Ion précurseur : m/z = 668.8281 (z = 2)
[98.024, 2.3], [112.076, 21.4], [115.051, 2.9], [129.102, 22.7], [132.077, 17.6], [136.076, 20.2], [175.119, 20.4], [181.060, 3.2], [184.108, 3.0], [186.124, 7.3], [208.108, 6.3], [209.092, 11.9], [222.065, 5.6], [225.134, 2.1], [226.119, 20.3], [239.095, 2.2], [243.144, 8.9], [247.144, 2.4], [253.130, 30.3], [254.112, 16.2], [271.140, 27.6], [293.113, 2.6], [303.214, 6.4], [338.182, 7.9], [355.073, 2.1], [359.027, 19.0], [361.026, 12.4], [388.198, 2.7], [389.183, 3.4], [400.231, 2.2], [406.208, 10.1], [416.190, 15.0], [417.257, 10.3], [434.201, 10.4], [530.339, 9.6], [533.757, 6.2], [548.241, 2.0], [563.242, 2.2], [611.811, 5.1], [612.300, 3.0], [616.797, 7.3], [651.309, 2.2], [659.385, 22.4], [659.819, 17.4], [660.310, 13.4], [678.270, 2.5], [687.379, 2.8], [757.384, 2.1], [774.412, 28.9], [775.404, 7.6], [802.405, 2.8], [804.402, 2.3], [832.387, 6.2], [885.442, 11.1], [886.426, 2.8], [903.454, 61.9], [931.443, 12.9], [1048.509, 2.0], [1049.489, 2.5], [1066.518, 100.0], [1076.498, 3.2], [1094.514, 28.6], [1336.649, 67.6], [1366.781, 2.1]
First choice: NK(+27.99)YEDEINKR - 0.55; (+27.99)-NKYEDEINKR - 0.35
The fragments leave the site open.
Ions assigned under the best match:
m/z 136.076: imm(Y)
m/z 175.119: y1
m/z 243.144: a2
m/z 253.130: b2-H2O
m/z 254.112: b2-NH3
m/z 271.140: b2
m/z 293.113: internal YE
m/z 303.214: y2
m/z 400.231: y3-NH3
m/z 406.208: a3
m/z 416.190: b3-H2O
m/z 417.257: y3
m/z 434.201: b3
m/z 530.339: y4
m/z 533.757: y8^2
m/z 563.242: b4
m/z 611.811: y9^2
m/z 659.385: y5
m/z 659.819: precursor-H2O^2
m/z 660.310: precursor-NH3^2
m/z 678.270: b5
m/z 757.384: y6-NH3
m/z 774.412: y6
m/z 885.442: y7-H2O
m/z 886.426: y7-NH3
m/z 903.454: y7
m/z 1048.509: y8-H2O
m/z 1049.489: y8-NH3
m/z 1066.518: y8
m/z 1336.649: precursor

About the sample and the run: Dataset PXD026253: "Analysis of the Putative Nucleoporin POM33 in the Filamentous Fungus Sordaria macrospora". This sample is of Sordaria macrospora origin. Protease for the digest: trypsin. The data come from Q Exactive HF. Charge deconvolution was applied to those fragments whose charge was readable.